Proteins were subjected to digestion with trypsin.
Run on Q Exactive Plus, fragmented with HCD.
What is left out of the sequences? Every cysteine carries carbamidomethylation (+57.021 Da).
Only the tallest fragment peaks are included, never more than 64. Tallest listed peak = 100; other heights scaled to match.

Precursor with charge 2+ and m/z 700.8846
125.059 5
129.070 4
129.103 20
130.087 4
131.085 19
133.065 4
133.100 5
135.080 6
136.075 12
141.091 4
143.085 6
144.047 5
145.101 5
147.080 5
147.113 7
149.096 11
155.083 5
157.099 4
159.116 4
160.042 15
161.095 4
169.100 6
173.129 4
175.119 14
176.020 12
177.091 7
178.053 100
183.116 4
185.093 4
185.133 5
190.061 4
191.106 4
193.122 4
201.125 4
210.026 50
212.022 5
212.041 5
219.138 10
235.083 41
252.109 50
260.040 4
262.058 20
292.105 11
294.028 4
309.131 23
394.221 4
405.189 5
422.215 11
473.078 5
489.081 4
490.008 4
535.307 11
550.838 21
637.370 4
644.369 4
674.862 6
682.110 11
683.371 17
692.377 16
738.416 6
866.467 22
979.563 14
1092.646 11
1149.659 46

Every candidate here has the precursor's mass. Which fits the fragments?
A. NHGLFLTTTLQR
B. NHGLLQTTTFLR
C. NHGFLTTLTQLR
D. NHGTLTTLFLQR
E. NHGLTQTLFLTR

Answer: B
In terms of matched b and y ions, the counts are 7 for A, 11 for B, 5 for C, 5 for D and 7 for E.

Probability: 99%
Ion assignments: y1 175.119, b2-NH3 235.083, b2 252.109, b3-NH3 292.105, b3 309.131, a4 394.221, b4-NH3 405.189, b4 422.215, b5 535.307, y5 637.370, p-NH3(2+) 692.377, y6 738.416, y7 866.467, y8 979.563, y9 1092.646, y10 1149.659